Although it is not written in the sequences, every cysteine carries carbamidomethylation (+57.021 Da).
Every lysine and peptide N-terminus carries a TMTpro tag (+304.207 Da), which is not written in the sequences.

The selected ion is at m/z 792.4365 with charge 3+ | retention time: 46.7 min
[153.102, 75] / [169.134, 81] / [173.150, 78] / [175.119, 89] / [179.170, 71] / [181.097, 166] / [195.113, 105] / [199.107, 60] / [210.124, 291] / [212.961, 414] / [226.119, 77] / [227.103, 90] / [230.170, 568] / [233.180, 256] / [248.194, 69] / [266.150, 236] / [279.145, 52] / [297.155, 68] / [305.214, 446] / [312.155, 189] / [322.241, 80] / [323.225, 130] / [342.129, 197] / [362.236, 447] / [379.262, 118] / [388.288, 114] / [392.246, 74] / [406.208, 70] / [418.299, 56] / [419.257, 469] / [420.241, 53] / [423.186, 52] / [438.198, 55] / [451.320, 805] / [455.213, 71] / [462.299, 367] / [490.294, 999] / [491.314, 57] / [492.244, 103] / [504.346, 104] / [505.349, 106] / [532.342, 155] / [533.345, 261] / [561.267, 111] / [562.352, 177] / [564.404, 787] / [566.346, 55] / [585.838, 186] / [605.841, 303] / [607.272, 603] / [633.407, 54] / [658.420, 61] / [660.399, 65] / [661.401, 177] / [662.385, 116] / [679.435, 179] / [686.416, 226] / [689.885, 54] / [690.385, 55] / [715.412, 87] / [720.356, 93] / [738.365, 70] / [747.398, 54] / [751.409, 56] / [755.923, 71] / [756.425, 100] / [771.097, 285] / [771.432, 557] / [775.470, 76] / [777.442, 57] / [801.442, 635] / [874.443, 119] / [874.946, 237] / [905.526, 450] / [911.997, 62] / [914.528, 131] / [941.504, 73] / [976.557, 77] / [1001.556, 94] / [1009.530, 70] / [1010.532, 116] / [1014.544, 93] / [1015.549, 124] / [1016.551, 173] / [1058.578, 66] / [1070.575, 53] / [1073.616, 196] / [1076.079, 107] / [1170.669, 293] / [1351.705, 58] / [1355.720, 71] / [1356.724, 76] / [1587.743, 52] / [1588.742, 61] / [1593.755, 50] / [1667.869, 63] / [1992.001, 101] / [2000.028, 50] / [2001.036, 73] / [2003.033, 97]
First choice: GQPVDLSGM(+15.99)PPAPEDLK
Probability: 90%
Other contenders: none found
Mods: oxidation on M9 | Chemical formula: C92[13C]14H173N21[15N]4O33S | Calculated monoisotopic mass: 2374.2699 Da | Mass error: +7.5 ppm | Organism: Rattus norvegicus | Neutral mass: 2374.288 Da
Explained peaks: 266.150 [internal-PPA]; 305.214 [intact tag]; 312.155 [internal-PVD]; 342.129 [internal-PED]; 362.236 [b1]; 451.320 [y1]; 455.213 [internal-PEDL]; 462.299 [a2]; 490.294 [b2]; 492.244 [internal-PPAPE]; 564.404 [y2]; 585.838 [y8++]; 607.272 [internal-PPAPED]; 658.420 [a4]; 679.435 [y3]; 686.416 [b4]; 771.097 [precursor-CH4SO+++]; 771.432 [precursor-CH4SO+++ M+1]; 801.442 [b5]; 905.526 [y5]; 914.528 [b6]; 976.557 [y6]; 1001.556 [b7]; 1058.578 [b8]; 1073.616 [y7]; 1170.669 [y8]; 1356.724 [y10-H2O]

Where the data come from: The sample was obtained from Rattus norvegicus. Sample conditions: material: whole brain. Digestion enzyme: trypsin. Instrument: Orbitrap Fusion, HCD.